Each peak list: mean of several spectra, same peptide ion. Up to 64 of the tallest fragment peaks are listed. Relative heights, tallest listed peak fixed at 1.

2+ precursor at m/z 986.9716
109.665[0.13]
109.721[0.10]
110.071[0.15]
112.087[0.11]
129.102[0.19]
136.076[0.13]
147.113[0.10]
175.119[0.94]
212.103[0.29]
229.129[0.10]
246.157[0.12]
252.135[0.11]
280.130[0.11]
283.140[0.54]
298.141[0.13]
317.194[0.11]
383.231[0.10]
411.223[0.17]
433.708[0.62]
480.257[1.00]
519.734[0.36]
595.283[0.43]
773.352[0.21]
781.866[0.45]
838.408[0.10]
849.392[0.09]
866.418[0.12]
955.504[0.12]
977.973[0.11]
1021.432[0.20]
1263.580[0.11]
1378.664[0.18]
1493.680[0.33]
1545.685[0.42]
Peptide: E(pyro)SVLPGGAIEGDRDDYAAR - 99%
PTMs: cyclisation to pyroglutamate on E1
Monoisotopic mass: 1971.9286 Da
Intensity explained: 81%
Protein: Aerobic glycerol-3-phosphate dehydrogenase (glpD, P13035)
Organism: Escherichia coli
Stretches of unproven order: E1-V3, P5-E10, G11-D12, R13-D14
Ions assigned: Imm-R-NH3 112.087 | Imm-Y 136.076 | y1 175.119 | PGG internal 212.103 | y2-NH3 229.129 | y2 246.157 | b3-H2O 280.130 | PGGA internal 283.140 | b3 298.141 | y3 317.194 | a4 383.231 | b4 411.223 | y4 480.257 | y9^2 519.734 | y5 595.283 | y15-NH3^2 773.352 | y15^2 781.866 | y16^2 838.408 | y7-NH3 849.392 | y7 866.418 | p-H2O^2 977.973 | y9-NH3 1021.432 | b14 1378.664 | b15 1493.680 | y15-NH3 1545.685

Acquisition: The analysed material came from Escherichia coli. Dissociation method: HCD.